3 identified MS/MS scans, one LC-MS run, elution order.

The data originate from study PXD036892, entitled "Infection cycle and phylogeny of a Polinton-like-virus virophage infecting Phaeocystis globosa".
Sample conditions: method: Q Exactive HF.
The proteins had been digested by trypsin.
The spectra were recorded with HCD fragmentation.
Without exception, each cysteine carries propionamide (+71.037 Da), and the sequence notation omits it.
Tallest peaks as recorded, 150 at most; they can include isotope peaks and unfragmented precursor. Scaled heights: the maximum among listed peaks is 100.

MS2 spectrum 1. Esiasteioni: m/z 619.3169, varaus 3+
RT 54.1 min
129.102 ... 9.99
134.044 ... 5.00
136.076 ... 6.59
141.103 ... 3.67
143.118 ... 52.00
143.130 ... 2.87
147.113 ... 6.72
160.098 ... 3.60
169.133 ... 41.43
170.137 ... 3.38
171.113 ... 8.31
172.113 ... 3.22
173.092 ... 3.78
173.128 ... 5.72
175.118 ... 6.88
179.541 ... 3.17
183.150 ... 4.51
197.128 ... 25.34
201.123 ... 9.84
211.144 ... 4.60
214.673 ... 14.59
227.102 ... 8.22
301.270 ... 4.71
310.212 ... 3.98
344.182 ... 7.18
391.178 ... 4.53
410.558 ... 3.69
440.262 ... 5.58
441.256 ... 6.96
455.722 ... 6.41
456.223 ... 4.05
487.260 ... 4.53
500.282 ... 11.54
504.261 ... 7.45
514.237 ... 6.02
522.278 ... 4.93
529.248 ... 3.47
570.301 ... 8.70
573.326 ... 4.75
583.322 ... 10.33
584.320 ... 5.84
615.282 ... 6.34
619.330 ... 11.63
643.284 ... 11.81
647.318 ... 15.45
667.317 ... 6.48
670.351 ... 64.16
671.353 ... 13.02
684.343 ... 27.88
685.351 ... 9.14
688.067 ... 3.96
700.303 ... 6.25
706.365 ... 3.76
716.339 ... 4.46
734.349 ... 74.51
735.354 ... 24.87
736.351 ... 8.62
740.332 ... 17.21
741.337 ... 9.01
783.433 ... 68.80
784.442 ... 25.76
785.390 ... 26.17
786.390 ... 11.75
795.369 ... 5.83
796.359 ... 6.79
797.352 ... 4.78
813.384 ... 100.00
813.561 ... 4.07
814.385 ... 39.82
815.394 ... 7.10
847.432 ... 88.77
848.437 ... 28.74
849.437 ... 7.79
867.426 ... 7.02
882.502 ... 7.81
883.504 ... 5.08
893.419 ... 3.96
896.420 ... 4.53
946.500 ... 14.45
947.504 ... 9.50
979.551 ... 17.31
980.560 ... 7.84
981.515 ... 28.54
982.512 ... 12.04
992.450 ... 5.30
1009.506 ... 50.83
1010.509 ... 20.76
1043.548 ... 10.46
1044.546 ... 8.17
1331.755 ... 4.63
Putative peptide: GINRENEPVLSM(+15.99)RPLD 0.99
Marked peaks:
mz,ion
134.044,y1
143.118,a2
169.133,internal PV-CO
170.137,internal PV-CO M+1
171.113,b2
173.128,internal LS-CO
183.150,internal PL-CO
197.128,internal PV
201.123,internal LS
211.144,internal PL
227.102,internal EP
310.212,internal PVL
344.182,y3
391.178,internal SM(+15.99)R
441.256,b4
455.722,b8 2+
456.223,b8 2+ M+1
500.282,y4
504.261,internal LSM(+15.99)R
514.237,internal NREN
522.278,y9 2+
570.301,b5
583.322,y5-CH4SO
584.320,y5-CH4SO M+1
647.318,y5
667.317,b6-NH3
670.351,y6-CH4SO
671.353,y6-CH4SO M+1
684.343,b6
685.351,b6 M+1
716.339,y6-H2O
734.349,y6
735.354,y6 M+1
736.351,y6 M+2
783.433,y7-CH4SO
784.442,y7-CH4SO M+1
785.390,a7
786.390,a7 M+1
795.369,b7-H2O
796.359,b7-NH3
813.384,b7
814.385,b7 M+1
815.394,b7 M+2
847.432,y7
848.437,y7 M+1
849.437,y7 M+2
882.502,y8-CH4SO
883.504,y8-CH4SO M+1
946.500,y8
947.504,y8 M+1
979.551,y9-CH4SO
980.560,y9-CH4SO M+1
981.515,a9
982.512,a9 M+1
1009.506,b9
1010.509,b9 M+1
1043.548,y9
1044.546,y9 M+1

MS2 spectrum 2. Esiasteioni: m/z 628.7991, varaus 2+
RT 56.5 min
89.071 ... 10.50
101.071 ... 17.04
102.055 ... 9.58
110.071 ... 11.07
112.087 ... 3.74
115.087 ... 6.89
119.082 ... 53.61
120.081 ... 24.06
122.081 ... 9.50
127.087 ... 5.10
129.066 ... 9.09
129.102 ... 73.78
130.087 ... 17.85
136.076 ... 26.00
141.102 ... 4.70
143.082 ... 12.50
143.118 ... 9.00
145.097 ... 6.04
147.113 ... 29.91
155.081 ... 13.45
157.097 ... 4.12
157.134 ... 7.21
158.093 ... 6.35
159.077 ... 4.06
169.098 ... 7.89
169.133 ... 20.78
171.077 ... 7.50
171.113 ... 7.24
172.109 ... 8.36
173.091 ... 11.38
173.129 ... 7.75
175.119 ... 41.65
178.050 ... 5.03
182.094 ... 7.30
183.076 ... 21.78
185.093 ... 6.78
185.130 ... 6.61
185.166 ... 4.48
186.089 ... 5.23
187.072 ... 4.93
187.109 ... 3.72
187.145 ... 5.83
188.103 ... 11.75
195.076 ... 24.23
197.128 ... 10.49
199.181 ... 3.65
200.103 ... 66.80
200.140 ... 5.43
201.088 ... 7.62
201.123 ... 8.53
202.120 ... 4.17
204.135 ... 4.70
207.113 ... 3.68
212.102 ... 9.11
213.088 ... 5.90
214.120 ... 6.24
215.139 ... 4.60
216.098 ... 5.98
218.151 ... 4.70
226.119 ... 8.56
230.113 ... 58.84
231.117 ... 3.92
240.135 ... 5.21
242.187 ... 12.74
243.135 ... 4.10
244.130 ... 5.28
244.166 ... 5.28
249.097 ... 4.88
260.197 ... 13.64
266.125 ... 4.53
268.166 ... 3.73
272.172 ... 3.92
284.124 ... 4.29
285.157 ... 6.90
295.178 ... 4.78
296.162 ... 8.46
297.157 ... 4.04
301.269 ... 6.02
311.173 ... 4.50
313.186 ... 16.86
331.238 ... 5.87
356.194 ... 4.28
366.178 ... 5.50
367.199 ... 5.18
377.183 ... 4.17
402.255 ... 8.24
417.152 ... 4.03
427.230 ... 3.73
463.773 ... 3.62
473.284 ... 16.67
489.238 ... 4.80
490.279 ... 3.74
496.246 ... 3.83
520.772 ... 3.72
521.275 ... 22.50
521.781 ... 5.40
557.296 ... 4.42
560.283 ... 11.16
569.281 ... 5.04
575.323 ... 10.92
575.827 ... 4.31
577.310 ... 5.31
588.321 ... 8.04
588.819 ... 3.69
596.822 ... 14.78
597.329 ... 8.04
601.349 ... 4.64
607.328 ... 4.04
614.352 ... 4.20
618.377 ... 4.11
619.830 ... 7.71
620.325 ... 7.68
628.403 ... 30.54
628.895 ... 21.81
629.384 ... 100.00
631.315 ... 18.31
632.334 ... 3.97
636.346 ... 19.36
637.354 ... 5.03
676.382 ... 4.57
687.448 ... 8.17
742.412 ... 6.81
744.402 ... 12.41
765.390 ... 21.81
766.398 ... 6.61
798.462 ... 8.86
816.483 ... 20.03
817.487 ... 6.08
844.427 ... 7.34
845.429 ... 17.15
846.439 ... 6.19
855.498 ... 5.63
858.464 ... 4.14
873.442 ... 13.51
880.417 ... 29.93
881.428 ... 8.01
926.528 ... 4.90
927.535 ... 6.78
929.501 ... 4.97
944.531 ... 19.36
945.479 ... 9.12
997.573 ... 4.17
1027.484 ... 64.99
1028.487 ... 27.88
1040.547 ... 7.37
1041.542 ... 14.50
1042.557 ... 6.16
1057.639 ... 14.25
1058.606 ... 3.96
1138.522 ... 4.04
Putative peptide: TQFDEYAAGVR 0.99
Marked peaks:
mz,ion
101.071,Imm-Q
102.055,Imm-E
112.087,Imm-R-NH3
120.081,Imm-F
136.076,Imm-Y
158.093,y1-NH3
175.119,y1
200.103,internal AAG
202.120,a2
212.102,b2-H2O
213.088,b2-NH3
230.113,b2
231.117,b2 M+1
377.183,b3
473.284,y5
636.346,y6
637.354,y6 M+1
765.390,y7
766.398,y7 M+1
880.417,y8
881.428,y8 M+1
1027.484,y9
1028.487,y9 M+1
1138.522,y10-NH3

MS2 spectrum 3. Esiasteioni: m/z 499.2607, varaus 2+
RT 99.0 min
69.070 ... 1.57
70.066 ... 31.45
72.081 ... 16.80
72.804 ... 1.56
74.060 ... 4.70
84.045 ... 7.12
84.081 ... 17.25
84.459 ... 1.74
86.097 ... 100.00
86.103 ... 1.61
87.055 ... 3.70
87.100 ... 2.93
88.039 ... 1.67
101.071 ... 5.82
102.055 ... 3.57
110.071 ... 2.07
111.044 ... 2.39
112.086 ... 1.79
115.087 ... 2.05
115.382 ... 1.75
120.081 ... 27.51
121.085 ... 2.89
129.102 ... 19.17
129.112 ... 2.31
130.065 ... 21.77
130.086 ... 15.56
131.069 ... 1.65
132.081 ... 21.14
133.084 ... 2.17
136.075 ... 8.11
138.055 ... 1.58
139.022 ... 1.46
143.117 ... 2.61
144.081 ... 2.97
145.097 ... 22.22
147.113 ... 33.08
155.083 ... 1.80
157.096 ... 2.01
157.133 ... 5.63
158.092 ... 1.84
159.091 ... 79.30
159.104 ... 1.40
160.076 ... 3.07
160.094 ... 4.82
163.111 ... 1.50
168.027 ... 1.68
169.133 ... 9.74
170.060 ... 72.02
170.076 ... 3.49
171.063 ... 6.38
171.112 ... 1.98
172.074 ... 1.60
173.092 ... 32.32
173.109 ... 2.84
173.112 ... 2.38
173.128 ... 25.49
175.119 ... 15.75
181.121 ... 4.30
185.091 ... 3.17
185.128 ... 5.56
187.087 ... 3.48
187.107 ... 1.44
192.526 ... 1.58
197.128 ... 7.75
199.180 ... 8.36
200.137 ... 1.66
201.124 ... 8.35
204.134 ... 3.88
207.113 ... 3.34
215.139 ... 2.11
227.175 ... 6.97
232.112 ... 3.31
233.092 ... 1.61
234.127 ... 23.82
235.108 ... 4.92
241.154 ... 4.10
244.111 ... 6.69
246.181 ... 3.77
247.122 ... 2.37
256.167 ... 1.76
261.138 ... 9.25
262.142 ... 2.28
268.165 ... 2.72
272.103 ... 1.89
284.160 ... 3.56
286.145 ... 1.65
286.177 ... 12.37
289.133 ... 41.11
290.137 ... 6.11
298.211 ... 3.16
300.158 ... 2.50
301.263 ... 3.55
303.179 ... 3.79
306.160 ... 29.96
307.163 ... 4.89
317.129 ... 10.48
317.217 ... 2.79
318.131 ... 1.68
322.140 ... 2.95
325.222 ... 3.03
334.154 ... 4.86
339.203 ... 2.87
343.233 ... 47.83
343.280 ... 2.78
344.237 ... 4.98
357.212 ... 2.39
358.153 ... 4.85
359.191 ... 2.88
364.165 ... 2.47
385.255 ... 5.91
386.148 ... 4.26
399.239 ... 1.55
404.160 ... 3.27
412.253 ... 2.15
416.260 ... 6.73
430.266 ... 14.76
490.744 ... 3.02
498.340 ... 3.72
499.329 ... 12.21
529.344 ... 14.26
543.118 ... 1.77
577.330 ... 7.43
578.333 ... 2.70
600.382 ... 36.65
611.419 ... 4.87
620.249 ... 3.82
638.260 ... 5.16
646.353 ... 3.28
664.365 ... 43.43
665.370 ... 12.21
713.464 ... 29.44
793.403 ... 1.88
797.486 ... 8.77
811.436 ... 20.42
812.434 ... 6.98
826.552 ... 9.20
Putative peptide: WFSFSPVK 0.99
Marked peaks:
mz,ion
70.066,Imm-P
72.081,Imm-V
84.081,Imm-K-NH3
120.081,Imm-F
121.085,Imm-F M+1
129.102,y1-H2O
130.086,y1-NH3
147.113,y1
159.091,Imm-W
160.094,Imm-W M+1
246.181,y2
284.160,internal SPV
306.160,a2
307.163,a2 M+1
322.140,internal SFS
325.222,y3-H2O
334.154,b2
343.233,y3
344.237,y3 M+1
412.253,y4-H2O
430.266,y4
490.744,prec-NH3 2+
577.330,y5
578.333,y5 M+1
646.353,y6-H2O
664.365,y6
665.370,y6 M+1
811.436,y7
812.434,y7 M+1